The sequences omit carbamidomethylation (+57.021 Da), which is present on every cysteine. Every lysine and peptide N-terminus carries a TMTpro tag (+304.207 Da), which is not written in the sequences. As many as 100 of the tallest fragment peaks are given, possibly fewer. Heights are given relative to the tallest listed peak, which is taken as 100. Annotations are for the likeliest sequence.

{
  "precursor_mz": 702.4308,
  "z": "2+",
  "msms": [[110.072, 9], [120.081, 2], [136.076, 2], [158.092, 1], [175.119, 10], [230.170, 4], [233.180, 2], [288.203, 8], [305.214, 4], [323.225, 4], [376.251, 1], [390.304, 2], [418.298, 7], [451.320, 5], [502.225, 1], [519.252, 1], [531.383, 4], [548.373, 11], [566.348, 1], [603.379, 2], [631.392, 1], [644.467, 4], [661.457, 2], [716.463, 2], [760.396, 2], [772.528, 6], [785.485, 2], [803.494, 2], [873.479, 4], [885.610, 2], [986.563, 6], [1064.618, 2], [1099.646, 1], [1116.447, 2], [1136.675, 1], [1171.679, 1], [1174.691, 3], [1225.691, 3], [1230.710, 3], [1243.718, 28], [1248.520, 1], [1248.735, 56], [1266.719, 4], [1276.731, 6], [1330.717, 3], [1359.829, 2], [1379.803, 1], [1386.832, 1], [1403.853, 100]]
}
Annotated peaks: y1 (175.12) | y4 (519.25) | y6 (760.40) | y7 (873.48) | y8 (986.56) | b1 (418.30) | b2 (531.38) | b3 (644.47) | b4 (772.53) | b5 (885.61) | y1-NH3 (158.09) | y4-NH3 (502.23) | a1 (390.30) | parent (1403.85) | whole tag (305.21)
Putative IDs:
1) LLLQINTER (firm)
Molecular formula: C56[13C]7H111N15[15N]2O18 | Calculated monoisotopic mass: 1402.8469 Da | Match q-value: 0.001 | Protein match: Huntingtin (HTT, A0A9F5J5A1) | Organism: Python bivittatus

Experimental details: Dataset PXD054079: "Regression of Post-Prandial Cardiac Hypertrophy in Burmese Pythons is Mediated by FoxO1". The sample under study is from Python bivittatus. Sample details: material: heart ventricle tissue; mixed: pooled feeding timepoints (TMT multiplex). Proteins were cut into peptides with trypsin. MS/MS acquired on Q Exactive HF-X. Note that fragments of known charge are reported as if singly charged.